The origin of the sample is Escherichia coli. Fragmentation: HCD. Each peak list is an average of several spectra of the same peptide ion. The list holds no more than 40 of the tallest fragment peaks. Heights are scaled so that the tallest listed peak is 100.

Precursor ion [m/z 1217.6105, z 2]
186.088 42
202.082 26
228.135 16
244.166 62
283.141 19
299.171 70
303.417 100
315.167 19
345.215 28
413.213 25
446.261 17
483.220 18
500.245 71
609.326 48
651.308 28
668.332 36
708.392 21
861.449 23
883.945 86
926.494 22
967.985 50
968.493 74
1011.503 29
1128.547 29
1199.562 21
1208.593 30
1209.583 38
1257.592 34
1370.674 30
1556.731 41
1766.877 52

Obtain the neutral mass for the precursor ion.
The calculation (m/z − 1.00728) × 2 returns 2433.206 Da.

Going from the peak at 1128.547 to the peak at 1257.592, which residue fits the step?
The spacing comes out at 129.045. That corresponds to glutamate (E), residue mass 129.043.

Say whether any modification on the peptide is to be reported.
The answer is no.

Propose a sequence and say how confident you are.
* NALNSPAPLGELESDAFVYTTPK	confident, 99%

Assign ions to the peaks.
883.95 is y16^2+, 968.49 is y18^2+ iso1, 500.25 is b5, 299.17 is b3, 244.17 is y2, 1766.88 is y16, 967.99 is y18^2+, 609.33 is y5, 186.09 is b2, 1556.73 is y14, 668.33 is b7, 1257.59 is y11, 1370.67 is y12, 1208.59 is parent-H2O^2+, 1128.55 is y10, 1011.50 is y19^2+, 651.31 is b7-NH3, 345.22 is y3, 202.08 is NS internal, 413.21 is b4, 861.45 is b9-NH3, 926.49 is y8, 708.39 is y6, 315.17 is LNS internal, 483.22 is b5-NH3, 446.26 is y4, 228.14 is LN internal

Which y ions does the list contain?
y2, y3, y4, y5, y6, y8, y10, y11, y12, y14, y16, y18 and y19.

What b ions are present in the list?
b2, b3, b4, b5 and b7.